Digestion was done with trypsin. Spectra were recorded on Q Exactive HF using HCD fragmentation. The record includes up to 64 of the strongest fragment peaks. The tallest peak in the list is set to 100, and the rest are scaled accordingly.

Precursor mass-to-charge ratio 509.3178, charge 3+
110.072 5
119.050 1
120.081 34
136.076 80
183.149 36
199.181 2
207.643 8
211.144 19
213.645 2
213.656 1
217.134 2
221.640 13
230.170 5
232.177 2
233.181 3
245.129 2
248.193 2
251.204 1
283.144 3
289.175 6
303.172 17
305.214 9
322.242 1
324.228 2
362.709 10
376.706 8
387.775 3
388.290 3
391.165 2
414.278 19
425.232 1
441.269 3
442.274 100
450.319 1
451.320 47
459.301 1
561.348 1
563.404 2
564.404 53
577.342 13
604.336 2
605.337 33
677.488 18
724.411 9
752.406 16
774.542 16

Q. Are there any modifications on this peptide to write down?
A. Yes, record a TMTpro tag on the N-terminus and a TMTpro tag on K7.

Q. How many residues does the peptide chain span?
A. Its length is 7 residues.

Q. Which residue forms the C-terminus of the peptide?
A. It is lysine (K).

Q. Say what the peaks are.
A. 442.27: b1 | 136.08: imm(Y) | 564.40: y2 | 451.32: y1 | 183.15: internal-PL-CO | 120.08: imm(F) | 605.34: b2 | 211.14: internal-PL | 414.28: a1 | 677.49: y3 | 303.17: b2++ | 774.54: y4 | 752.41: b3 | 577.34: a2 | 221.64: b1++ | 724.41: a3 | 305.21: cleaved tag | 376.71: b3++ | 110.07: imm(H) | 387.78: y4++ | 324.23: internal-PLL | 245.13: internal-FP | 217.13: internal-FP-CO | 425.23: b4++

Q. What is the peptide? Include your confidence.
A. {"[TMTpro]-HYFPLLK[TMTpro]": "98%"}

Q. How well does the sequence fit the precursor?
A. +0.1 ppm, based on a calculated m/z of 509.3177.

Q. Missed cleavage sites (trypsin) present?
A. Zero missed sites.